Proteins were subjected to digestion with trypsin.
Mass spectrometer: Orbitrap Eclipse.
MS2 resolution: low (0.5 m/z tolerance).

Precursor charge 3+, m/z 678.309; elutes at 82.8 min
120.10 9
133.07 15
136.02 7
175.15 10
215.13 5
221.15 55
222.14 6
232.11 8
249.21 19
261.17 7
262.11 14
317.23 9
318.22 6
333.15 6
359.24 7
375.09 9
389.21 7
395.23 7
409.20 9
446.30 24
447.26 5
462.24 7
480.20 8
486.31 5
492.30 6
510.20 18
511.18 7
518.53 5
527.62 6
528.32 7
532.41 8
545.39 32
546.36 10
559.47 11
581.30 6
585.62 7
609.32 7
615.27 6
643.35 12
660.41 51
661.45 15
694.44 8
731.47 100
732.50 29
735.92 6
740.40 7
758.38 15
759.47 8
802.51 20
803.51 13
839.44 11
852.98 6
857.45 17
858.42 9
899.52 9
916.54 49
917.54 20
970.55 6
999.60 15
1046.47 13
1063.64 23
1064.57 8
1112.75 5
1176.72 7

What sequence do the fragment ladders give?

Precursor m/z = 678.309, charge = 3+, neutral mass = 2031.905 Da.

The y-ion series, read from the C-terminus, with a start of 19.018 (water plus a proton):
y1 175.15: +156.13 = R
y3 317.23: +142.08 = tentatively A + A
y4 446.30: +129.07 = E
y5 545.39: +99.09 = V
y6 660.41: +115.02 = D
y7 731.47: +71.06 = A
y8 802.51: +71.04 = A
y9 916.54: +114.03 = N
y10 1063.64: +147.10 = tentatively F, or M(+15.99)
y11 1176.72: +113.08 = L/I
From the final y ion to the whole peptide (MH+): 856.19 = a stretch of undetermined residues

b ions read from the N-terminal end; the starting point is a proton (1.007):
b2 249.21: +248.20 = a gap, perhaps F + T, or M(+15.99) + T
b3 409.20: +159.99 = C(+57.02)
b4 480.20: +71.00 = A
b5 643.35: +163.15 = Y
b6 758.38: +115.03 = D
b7 857.45: +99.07 = V
b8 970.55: +113.10 = L/I

Together the steps give [gap 248.20]C(cam)AYDVL[gap 147.10]NAADVE[gap 142.08]R, with each open stretch written as its mass. L stands for leucine or isoleucine, which have the same mass.

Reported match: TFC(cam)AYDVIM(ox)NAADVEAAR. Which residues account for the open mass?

TF accounts for the 248.20 gap (calc. 248.116).
M(ox) accounts for the 147.10 gap (calc. 147.035).
AA accounts for the 142.08 gap (calc. 142.074).
The whole peptide comes to 2031.903 Da, against 2031.905 measured.

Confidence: firm, 99%
Peak identities: 120.10 [imm F], 136.02 [imm Y], 175.15 [y1], 221.15 [a2], 249.21 [b2], 317.23 [y3], 409.20 [b3], 446.30 [y4], 447.26 [y4 M+1], 462.24 [b4-H2O], 480.20 [b4], 528.32 [y5-NH3], 532.41 [y10 2+], 545.39 [y5], 546.36 [y5 M+1], 559.47 [b9 2+], 643.35 [b5], 660.41 [y6], 661.45 [y6 M+1], 731.47 [y7], 732.50 [y7 M+1], 735.92 [b13-H2O 2+], 740.40 [b6-H2O], 758.38 [b6], 759.47 [b6 M+1], 802.51 [y8], 803.51 [y8 M+1], 839.44 [b7-H2O], 857.45 [b7], 858.42 [b7 M+1], 899.52 [y9-NH3], 916.54 [y9], 917.54 [y9 M+1], 970.55 [b8], 1063.64 [y10], 1064.57 [y10 M+1], 1176.72 [y11]